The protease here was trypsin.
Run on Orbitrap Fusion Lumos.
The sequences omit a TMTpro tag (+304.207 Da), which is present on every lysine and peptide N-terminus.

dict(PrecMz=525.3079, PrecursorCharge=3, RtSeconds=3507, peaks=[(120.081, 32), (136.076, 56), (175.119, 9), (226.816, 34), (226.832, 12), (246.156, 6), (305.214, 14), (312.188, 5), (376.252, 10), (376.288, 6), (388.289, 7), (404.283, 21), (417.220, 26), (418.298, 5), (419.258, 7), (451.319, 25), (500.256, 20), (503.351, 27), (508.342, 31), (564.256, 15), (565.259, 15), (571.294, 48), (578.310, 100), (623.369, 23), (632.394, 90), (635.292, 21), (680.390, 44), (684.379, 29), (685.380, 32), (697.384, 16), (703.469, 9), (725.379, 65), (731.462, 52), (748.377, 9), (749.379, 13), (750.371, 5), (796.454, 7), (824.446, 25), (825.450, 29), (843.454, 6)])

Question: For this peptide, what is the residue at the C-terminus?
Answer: Lysine, K.

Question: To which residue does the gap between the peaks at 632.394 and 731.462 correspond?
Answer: A gap of 99.068 fits valine (V), residue mass 99.068.

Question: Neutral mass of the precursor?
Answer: Applying (m/z − 1.00728) × 3 yields 1572.902 Da.

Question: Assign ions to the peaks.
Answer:
ion	m/z
y(1)	451.32
y(2)	508.34
y(3)	623.37
y(3)^2	312.19
y(4)	680.39
y(5)	843.45
b(1)	404.28
b(2)	503.35
b(3)	632.39
b(4)	731.46
a(1)	376.29
a(4)	703.47
immonium Y	136.08
whole tag	305.21

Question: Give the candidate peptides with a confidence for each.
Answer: VVEVYGN[+0.9840]GK
Chance of being right: 0.99